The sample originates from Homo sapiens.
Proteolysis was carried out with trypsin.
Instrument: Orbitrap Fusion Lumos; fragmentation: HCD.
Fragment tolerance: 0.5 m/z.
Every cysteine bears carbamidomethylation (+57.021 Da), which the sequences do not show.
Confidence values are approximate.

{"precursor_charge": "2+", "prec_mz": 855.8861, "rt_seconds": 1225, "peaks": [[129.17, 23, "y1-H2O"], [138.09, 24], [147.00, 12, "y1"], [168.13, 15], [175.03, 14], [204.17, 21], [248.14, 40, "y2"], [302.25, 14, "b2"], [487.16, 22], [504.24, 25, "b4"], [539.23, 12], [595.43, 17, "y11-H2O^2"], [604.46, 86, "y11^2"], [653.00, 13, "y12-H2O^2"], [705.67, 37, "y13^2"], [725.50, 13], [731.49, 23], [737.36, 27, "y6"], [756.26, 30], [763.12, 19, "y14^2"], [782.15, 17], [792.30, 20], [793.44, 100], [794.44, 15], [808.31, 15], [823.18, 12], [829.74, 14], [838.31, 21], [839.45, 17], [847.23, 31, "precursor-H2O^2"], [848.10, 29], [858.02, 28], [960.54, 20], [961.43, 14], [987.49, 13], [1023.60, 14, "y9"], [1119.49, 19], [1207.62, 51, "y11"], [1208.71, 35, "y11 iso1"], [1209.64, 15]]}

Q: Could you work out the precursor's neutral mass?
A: 1709.758 Da = 2 × (m/z − 1.00728).

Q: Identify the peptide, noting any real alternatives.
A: WDSDPSGTKTCIDTK (near certain)

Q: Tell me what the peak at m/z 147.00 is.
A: The signal at m/z 147.00 corresponds to y1, namely the last residue (K), charge 1+.

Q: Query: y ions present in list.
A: y1, y2, y6, y9, y11, y13 and y14.